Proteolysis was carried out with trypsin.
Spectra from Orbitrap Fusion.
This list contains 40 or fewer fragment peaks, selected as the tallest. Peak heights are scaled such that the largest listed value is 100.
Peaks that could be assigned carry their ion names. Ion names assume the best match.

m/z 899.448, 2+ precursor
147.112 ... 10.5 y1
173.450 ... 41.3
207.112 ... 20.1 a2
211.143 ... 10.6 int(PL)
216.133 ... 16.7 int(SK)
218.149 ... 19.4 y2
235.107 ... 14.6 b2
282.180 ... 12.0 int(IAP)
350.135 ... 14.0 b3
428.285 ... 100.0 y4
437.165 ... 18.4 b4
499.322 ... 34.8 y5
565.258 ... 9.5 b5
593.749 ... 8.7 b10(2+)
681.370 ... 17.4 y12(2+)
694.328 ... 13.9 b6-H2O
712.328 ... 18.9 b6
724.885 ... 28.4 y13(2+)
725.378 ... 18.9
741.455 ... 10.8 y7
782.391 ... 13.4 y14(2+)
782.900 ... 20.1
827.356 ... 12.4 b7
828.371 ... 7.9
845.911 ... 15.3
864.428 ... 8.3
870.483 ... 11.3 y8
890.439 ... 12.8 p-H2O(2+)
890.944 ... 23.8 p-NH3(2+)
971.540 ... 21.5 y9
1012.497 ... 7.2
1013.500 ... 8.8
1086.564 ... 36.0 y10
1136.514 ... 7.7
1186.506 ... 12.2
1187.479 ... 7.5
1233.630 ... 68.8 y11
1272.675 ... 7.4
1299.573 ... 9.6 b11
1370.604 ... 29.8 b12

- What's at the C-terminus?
  Lysine, i.e. K.

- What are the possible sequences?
  AYDSKFDTEEIAPLAK (secure)

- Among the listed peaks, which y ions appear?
  y1, y2, y4, y5, y7, y8, y9, y10, y11, y12, y13 and y14.

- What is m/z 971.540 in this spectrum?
  The peak at m/z 971.540 is the ion y9, which here means the last 9 residues (TEEIAPLAK), charge 1+.

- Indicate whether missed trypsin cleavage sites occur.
  The number of missed sites is 1: after K5.